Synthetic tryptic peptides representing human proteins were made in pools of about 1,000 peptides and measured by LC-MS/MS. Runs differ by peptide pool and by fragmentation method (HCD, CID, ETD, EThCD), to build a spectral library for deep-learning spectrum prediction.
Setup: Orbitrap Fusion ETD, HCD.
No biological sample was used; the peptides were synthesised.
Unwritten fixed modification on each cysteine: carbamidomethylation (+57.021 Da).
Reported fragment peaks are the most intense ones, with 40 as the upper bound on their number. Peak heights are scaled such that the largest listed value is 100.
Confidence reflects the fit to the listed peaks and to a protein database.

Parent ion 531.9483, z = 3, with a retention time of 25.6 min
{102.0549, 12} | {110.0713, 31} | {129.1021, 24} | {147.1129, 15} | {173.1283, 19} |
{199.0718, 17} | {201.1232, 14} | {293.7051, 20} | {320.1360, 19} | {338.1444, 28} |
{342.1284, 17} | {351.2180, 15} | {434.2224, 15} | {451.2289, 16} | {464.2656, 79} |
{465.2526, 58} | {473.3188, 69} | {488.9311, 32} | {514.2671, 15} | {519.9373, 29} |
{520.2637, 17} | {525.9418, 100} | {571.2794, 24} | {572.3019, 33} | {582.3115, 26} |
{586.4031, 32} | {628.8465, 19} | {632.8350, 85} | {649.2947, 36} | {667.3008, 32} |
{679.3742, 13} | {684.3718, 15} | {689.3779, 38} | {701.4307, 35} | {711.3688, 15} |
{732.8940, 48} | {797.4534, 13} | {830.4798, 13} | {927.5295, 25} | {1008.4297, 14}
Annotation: y4 at 473.32; y5 at 586.40; y5²⁺ at 293.71; y6 at 701.43; y6²⁺ at 351.22; y7 at 830.48; y8 at 927.53; y8²⁺ at 464.27; y10²⁺ at 572.30; y11²⁺ at 628.85; y12³⁺ at 465.25; y13²⁺ at 732.89; y13³⁺ at 488.93; b3 at 338.14; b4 at 451.23; b6 at 667.30; b9 at 1008.43; b3-H2O at 320.14; b6-H2O at 649.29; a1 at 102.05; prec-H2O³⁺ at 525.94; IS-CO internal at 173.13; IS internal at 201.12; PED internal at 342.13; imm(H) at 110.07
Interpretation: EAHISEPEDLGKIR [very high]
Elemental formula: C68H112N20O24
Calculated mass: 1592.8158 Da
Mass error: +4.5 ppm
Share of listed intensity explained: 69%
Backbone bonds with an ion: 9 of 13
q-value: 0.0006
Neutral mass: 1592.823 Da
Peptide ends: one end was not made by the enzyme
Residues whose order the peaks leave open: S5-E6, G11-R14